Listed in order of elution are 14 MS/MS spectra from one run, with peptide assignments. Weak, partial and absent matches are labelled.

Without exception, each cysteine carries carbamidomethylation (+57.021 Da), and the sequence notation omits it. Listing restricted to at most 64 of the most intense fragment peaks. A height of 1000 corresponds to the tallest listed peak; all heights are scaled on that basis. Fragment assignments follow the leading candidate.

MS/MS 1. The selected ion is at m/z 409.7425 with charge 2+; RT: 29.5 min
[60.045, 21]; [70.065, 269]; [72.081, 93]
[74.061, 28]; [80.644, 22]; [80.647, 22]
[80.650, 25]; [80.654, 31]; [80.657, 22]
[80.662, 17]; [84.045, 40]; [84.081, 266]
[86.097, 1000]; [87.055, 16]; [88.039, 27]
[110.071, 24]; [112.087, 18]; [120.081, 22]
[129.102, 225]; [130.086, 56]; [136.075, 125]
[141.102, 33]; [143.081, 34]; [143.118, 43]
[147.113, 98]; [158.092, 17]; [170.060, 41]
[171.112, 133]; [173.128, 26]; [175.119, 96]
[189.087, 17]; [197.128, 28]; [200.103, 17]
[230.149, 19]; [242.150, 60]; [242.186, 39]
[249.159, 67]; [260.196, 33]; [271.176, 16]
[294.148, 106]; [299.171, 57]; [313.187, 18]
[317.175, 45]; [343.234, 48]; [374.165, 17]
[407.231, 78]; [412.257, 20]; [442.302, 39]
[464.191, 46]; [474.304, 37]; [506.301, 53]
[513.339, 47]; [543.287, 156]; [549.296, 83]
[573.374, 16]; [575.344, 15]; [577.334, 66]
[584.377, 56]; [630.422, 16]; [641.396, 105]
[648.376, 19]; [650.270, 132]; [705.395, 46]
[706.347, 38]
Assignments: 147.113: y1, 294.148: y2, 407.231: y3, 506.301: y4, 577.334: y5, 648.376: y6, 705.395: y7, 171.112: b2, 242.150: b3, 313.187: b4, 412.257: b5, 129.102: y1-H2O, 130.086: y1-NH3, 230.149: y2-CH4SO, 343.234: y3-CH4SO, 442.302: y4-CH4SO, 513.339: y5-CH4SO, 584.377: y6-CH4SO, 641.396: y7-CH4SO, 143.118: a2, 143.081: internal AA, 200.103: internal GAA, 299.171: internal GAAV, 72.081: immonium V, 84.081: immonium K-NH3, 86.097: immonium L/I
Peptide matches:
- LGAAVIM[+15.9949]K: confident, 99%
Elemental formula: C36H67N9O10S
Matched intensity: 62%
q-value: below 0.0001

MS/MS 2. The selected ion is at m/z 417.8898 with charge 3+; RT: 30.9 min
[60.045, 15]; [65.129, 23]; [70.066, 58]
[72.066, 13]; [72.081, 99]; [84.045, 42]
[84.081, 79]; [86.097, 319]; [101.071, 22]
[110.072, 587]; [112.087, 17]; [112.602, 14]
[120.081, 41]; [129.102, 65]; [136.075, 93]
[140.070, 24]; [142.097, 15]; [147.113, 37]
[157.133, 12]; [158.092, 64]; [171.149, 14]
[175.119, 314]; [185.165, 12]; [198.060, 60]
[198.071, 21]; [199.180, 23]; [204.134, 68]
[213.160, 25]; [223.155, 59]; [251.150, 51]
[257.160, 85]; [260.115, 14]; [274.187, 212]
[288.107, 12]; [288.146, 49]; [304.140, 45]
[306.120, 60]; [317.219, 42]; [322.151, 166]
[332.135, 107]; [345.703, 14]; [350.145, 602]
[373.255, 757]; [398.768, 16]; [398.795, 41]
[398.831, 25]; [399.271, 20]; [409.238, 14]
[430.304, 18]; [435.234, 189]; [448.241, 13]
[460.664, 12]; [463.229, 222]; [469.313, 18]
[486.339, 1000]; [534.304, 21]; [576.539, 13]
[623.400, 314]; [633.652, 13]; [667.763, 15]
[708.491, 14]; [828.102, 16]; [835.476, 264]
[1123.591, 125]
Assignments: 147.113: y1, 204.134: y2, 317.219: y3, 430.304: y4, 1123.591: y10, 257.160: b2, 129.102: y1-H2O, 120.081: b2-H2O++, 101.071: a1, 60.045: immonium S, 84.045: immonium E-H2O, 84.081: immonium K-NH3, 86.097: immonium L/I, 136.075: immonium Y
Peptide matches:
- QKADESYLIGK: fairly confident, 90%
Elemental formula: C55H90N14O19
Matched intensity: 15%
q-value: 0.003

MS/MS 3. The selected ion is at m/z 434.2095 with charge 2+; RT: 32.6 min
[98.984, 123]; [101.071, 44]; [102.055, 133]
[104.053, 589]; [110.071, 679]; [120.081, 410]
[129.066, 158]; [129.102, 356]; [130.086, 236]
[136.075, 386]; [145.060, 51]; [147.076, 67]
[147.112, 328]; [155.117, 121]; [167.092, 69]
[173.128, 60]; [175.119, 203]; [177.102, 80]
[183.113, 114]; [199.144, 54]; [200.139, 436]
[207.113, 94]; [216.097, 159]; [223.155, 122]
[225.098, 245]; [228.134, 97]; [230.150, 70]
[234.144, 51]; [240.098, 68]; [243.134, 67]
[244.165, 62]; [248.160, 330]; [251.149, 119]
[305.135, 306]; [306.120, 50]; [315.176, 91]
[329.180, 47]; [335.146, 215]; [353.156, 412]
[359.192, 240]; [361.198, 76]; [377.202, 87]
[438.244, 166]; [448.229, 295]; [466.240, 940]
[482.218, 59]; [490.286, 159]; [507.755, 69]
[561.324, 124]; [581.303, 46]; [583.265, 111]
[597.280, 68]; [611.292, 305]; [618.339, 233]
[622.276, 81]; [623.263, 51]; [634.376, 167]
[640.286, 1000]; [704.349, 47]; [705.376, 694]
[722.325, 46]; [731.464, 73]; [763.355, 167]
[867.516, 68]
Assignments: 175.119: y1, 335.146: y2, 482.218: y3, 583.265: y4, 640.286: y5, 228.134: b2, 622.276: y5-H2O, 623.263: y5-NH3, 200.139: a2, 120.081: immonium F
Peptide matches:
- NLGTFCR: confident, 98%
Elemental formula: C36H58N12O11S
Matched intensity: 21%
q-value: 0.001
Probably co-isolated: HSQLMSGALETK (3+), giving 147.112: y1, 225.098: b2, 248.160: y2, 353.156: b3, 377.202: y3, 466.240: b4, 490.286: y4, 561.324: y5, 597.280: b5, 705.376: y7

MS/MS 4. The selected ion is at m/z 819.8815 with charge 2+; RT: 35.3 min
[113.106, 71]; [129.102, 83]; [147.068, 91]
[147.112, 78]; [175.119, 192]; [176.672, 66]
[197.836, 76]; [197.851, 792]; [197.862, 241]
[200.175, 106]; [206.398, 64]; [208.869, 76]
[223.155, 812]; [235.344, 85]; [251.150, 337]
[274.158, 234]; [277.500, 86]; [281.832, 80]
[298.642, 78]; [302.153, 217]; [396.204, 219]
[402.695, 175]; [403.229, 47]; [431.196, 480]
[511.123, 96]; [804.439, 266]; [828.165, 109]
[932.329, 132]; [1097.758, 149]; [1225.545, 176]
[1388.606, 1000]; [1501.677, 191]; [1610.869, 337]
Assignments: 175.119: y1, 403.229: y3, 1225.545: y11, 1388.606: y12, 1501.677: y13, 251.150: b2, 396.204: b3-H2O, 223.155: a2
Peptide matches:
- HIYTGYGNTNDLDR: fairly confident, 90%
Elemental formula: C70H103N21O25
Matched intensity: 41%
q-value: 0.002

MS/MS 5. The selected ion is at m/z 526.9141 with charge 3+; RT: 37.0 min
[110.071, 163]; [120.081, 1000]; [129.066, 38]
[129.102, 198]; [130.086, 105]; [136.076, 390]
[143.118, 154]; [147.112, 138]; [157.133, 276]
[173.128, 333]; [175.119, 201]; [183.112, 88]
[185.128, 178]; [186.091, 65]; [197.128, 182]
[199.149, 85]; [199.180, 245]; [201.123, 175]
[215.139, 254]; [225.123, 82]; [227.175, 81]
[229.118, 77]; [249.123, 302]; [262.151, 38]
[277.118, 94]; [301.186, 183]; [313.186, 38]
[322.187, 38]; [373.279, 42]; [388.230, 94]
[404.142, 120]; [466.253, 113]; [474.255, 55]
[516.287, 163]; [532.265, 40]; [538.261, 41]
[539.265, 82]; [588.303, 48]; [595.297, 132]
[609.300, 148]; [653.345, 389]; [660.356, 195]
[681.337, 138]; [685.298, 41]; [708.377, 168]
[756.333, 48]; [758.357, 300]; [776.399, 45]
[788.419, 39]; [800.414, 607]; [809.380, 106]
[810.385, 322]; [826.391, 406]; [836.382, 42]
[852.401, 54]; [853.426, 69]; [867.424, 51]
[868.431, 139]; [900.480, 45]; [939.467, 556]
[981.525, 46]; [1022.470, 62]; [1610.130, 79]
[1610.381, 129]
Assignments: 175.119: y1, 388.230: y4, 516.287: y5, 653.345: y6, 800.414: y7, 277.118: b2, 249.123: a2, 404.142: internal SSND, 110.071: immonium H, 120.081: immonium F
Peptide matches:
- FESSNDVFHQAAAR: fairly confident, 90%
Elemental formula: C68H99N21O23
Matched intensity: 30%
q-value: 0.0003

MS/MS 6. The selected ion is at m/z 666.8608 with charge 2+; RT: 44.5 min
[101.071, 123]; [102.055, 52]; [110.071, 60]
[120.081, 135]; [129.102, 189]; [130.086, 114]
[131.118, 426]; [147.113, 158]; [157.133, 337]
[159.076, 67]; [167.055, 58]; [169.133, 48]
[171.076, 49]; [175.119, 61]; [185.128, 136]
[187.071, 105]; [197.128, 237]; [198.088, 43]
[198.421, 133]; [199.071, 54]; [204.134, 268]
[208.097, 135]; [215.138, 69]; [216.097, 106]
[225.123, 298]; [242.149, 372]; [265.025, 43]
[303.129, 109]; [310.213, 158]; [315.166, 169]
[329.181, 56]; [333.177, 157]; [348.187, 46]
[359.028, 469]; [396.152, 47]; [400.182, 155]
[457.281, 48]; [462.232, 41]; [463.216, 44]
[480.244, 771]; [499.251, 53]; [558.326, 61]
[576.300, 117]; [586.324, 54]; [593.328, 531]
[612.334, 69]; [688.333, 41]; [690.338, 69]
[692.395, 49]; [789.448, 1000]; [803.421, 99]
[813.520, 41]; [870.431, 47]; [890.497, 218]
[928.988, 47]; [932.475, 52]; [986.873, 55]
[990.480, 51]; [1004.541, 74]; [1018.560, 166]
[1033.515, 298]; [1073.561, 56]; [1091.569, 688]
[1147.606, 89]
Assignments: 147.113: y1, 204.134: y2, 333.177: y3, 480.244: y4, 593.328: y5, 692.395: y6, 789.448: y7, 890.497: y8, 1004.541: y9, 1091.569: y10, 242.149: b2, 329.181: b3, 129.102: y1-H2O, 130.086: y1-NH3, 315.166: y3-H2O, 462.232: y4-H2O, 463.216: y4-NH3, 576.300: y5-NH3, 1073.561: y10-H2O, 225.123: b2-NH3, 159.076: internal EG-CO, 169.133: internal PV-CO, 187.071: internal EG, 197.128: internal PV, 198.088: internal QS-H2O, 216.097: internal QS, 303.129: internal SNT, 310.213: internal PVI, 400.182: internal SNTP, 457.281: internal PVIF, 586.324: internal PVIFE, 101.071: immonium Q, 102.055: immonium E, 120.081: immonium F
Peptide matches:
- IQSNTPVIFEGK: confident, 99%
Elemental formula: C60H97N15O19
Matched intensity: 67%
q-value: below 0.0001

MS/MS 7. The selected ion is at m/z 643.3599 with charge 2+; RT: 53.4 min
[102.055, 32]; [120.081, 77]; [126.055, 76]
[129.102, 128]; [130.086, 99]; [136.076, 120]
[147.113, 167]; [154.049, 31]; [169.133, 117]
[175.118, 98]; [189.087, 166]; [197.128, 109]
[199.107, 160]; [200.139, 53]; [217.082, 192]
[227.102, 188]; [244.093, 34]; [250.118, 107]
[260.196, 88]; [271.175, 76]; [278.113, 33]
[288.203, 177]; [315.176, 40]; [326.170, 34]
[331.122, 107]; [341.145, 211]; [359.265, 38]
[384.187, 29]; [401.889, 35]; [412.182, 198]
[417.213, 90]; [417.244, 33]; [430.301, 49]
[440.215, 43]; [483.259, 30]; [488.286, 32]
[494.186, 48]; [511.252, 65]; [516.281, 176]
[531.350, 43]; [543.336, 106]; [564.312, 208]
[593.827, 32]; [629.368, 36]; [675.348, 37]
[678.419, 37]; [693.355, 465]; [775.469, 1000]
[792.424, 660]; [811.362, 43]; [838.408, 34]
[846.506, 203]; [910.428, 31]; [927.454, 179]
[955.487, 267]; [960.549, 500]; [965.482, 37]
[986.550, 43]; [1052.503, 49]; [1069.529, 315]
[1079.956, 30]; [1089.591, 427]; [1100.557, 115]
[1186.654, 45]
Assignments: 147.113: y1, 260.196: y2, 359.265: y3, 430.301: y4, 531.350: y5, 678.419: y6, 775.469: y7, 846.506: y8, 960.549: y9, 1089.591: y10, 1186.654: y11, 593.827: y11++, 197.128: b2, 326.170: b3, 440.215: b4, 511.252: b5, 927.454: b9, 129.102: y1-H2O, 130.086: y1-NH3, 838.408: b8-H2O, 910.428: b9-NH3, 169.133: a2, 483.259: a5, 199.107: internal PE-CO, 227.102: internal PE, 244.093: internal EN, 341.145: internal PEN, 412.182: internal PENA, 417.213: internal APFT, 516.281: internal PFTAV, 629.368: internal PFTAVL, 102.055: immonium E, 120.081: immonium F
Peptide matches:
- VPENAPFTAVLK: confident, 99%
Elemental formula: C60H96N14O17
Matched intensity: 55%
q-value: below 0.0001
Probably co-isolated: SENYVEFELR (2+), giving 175.118: y1, 217.082: b2, 288.203: y2, 331.122: b3, 417.244: y3, 494.186: b4, 564.312: y4, 693.355: y5, 792.424: y6, 955.487: y7, 1069.529: y8

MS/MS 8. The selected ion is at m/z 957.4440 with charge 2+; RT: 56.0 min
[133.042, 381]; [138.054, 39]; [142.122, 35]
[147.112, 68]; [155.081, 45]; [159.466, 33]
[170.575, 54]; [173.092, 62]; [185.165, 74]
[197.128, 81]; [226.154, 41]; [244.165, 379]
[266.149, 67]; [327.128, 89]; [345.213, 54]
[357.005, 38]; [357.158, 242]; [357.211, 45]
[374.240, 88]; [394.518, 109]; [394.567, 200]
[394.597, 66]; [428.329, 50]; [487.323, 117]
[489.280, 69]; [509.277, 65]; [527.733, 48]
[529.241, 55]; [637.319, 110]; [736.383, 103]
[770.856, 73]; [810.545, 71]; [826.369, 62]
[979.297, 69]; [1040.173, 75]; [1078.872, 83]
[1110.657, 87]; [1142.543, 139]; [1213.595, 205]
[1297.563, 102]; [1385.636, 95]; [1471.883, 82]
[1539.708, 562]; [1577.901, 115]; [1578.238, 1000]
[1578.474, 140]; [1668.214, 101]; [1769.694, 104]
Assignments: 147.112: y1, 244.165: y2, 345.213: y3, 637.319: y5, 736.383: y6, 1142.543: y9, 1213.595: y10, 1385.636: y12, 1539.708: y14, 529.241: b5, 226.154: y2-H2O, 197.128: b2-H2O, 357.158: b3-H2O, 327.128: internal PGGD, 133.042: immonium C(cam)
Peptide matches:
- ITCPGGDACFVVEYTPK: confident, 99%
Elemental formula: C84H128N20O27S2
Matched intensity: 43%
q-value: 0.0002

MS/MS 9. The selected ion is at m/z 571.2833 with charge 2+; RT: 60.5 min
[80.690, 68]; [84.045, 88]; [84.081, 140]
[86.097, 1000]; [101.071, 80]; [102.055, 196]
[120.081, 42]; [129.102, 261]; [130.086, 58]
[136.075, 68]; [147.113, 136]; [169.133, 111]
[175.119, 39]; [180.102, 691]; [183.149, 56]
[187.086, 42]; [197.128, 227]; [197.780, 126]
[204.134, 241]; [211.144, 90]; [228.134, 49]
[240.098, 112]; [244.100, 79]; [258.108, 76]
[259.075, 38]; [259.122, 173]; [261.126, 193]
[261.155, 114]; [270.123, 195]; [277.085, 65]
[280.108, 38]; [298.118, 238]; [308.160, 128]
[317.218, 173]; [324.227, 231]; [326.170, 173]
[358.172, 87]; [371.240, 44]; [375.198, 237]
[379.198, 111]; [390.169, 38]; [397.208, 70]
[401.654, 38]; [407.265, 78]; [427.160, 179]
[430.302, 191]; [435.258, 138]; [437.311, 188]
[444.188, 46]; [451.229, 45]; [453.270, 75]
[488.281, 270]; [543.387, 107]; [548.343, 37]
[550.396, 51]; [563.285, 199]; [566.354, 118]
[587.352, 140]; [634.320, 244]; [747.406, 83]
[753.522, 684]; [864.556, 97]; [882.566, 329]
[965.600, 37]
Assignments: 147.113: y1, 261.155: y2, 375.198: y3, 488.281: y4, 587.352: y5, 298.118: b2, 427.160: b3, 129.102: y1-H2O, 130.086: y1-NH3, 358.172: y3-NH3, 280.108: b2-H2O, 84.045: a1, 270.123: a2, 444.188: internal WEQ, 84.081: immonium K-NH3, 86.097: immonium L/I, 101.071: immonium Q, 102.055: immonium E
Peptide matches:
- [-17.0265]-QWEQVINNK: confident, 99%
Elemental formula: C51H76N14O16
Matched intensity: 36%
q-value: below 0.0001
Probably co-isolated: LM[+15.9949]EPILLLGK (2+), giving 204.134: y2, 261.126: b2, 317.218: y3, 390.169: b3, 430.302: y4, 543.387: y5, 753.522: y7, 882.566: y8

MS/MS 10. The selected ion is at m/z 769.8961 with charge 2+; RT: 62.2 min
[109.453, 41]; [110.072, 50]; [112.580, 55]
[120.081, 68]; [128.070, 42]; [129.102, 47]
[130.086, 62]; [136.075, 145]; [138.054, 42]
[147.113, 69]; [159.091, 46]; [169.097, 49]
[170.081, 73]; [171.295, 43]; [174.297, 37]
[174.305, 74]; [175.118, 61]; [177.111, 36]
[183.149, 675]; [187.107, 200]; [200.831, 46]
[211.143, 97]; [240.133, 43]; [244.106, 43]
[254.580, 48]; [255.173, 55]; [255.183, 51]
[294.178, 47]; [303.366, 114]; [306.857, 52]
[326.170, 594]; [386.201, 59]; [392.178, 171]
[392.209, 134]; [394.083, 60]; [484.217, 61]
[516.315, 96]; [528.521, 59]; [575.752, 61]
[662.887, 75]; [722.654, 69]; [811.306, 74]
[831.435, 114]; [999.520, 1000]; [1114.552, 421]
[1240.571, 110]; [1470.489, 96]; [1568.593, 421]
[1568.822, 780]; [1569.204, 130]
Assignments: 147.113: y1, 516.315: y4, 831.435: y6, 999.520: y8, 1114.552: y9, 129.102: y1-H2O, 130.086: y1-NH3, 386.201: y3-NH3, 187.107: a2, 326.170: internal PID, 484.217: internal PAWE, 159.091: immonium W
Peptide matches:
- DVPIDPAWELQQK: fairly confident, 90%
Elemental formula: C70H107N17O22
Matched intensity: 39%
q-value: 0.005

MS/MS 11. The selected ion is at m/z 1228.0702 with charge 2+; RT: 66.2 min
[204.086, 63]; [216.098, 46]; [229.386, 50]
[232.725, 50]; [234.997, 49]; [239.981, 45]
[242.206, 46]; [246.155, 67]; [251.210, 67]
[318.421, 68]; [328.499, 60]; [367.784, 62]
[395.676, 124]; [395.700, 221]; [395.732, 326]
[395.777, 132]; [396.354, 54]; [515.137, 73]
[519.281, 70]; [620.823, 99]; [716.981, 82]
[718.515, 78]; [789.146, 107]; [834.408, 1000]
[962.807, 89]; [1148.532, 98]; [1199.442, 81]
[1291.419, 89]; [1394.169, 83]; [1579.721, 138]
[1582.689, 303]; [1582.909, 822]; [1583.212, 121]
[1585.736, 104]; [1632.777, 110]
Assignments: 246.155: y2, 834.408: y7, 1148.532: y10, 1579.721: y14, 216.098: b2
Peptide matches:
- SQELSSLMACSIQADPNTFEAR: tentative, 60%

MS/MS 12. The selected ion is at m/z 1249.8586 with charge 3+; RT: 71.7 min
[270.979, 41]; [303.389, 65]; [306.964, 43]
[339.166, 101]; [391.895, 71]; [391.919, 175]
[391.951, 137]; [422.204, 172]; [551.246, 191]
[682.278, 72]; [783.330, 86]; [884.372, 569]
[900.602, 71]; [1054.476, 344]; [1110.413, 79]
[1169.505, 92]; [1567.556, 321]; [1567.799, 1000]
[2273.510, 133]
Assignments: 682.278: y5, 783.330: y6, 884.372: y7, 1054.476: y9, 1169.505: y10, 339.166: b3, 422.204: b4-H2O, 551.246: b5-H2O
Peptide matches:
- [-17.0265]-QINTEYDESFLSHTNIDDNNMNDGITTDDYNR: tentative, 60%

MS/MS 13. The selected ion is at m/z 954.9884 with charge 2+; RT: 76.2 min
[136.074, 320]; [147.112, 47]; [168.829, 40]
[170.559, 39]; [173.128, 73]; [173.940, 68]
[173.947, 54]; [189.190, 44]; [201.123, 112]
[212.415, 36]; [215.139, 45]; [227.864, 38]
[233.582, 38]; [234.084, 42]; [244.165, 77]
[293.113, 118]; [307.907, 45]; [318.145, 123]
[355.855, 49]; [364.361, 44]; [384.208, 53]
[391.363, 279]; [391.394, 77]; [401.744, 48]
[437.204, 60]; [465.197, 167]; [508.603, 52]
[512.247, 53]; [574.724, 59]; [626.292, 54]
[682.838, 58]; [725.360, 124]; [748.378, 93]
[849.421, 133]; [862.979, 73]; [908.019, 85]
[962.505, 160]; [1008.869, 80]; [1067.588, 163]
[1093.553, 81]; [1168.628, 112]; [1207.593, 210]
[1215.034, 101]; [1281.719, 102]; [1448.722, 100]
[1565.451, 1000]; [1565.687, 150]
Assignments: 147.112: y1, 244.165: y2, 1067.588: y9, 1168.628: y10, 1281.719: y11, 465.197: b4, 318.145: b3-H2O, 437.204: a4, 512.247: internal PDLW, 626.292: internal PDLWN, 725.360: internal PDLWNV, 136.074: immonium Y
Peptide matches:
- ATYEYLTPDLWNVVPK: fairly confident, 90%
Elemental formula: C91H133N19O26
Matched intensity: 27%
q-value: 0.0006
Probably co-isolated: TVEMLQNMITSGMNIAR (2+), giving 201.123: b2, 748.378: y7, 849.421: y8, 962.505: y9, 1093.553: y10, 1207.593: y11, 1448.722: y13

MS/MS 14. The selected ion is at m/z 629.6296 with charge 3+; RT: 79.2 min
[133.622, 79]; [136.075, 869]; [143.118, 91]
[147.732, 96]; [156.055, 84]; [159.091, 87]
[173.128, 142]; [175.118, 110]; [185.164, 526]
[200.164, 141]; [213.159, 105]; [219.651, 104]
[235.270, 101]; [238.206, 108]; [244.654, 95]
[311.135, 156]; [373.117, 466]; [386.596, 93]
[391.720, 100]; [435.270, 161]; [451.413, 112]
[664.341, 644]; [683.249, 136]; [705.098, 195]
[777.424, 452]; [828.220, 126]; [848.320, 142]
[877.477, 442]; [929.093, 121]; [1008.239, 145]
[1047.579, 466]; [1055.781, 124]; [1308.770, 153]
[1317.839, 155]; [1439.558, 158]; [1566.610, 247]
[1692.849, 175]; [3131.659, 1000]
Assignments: 175.118: y1, 435.270: y3, 664.341: y5, 777.424: y6, 848.320: b7, 311.135: b3-H2O, 683.249: b6-H2O, 373.117: internal PCD, 136.075: immonium Y
Peptide matches:
- EQAPCDFYVLNDIFR: fairly confident, 90%
Elemental formula: C85H123N21O26S
Matched intensity: 36%
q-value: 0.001

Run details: Sample source (organism): Schistosoma mansoni. Conditions of this sample: material: esophageal fragment of adult worm; time: adult, 45 days after mouse infection. Peptides were produced with trypsin as the protease. For these measurements the instrument was Q Exactive HF.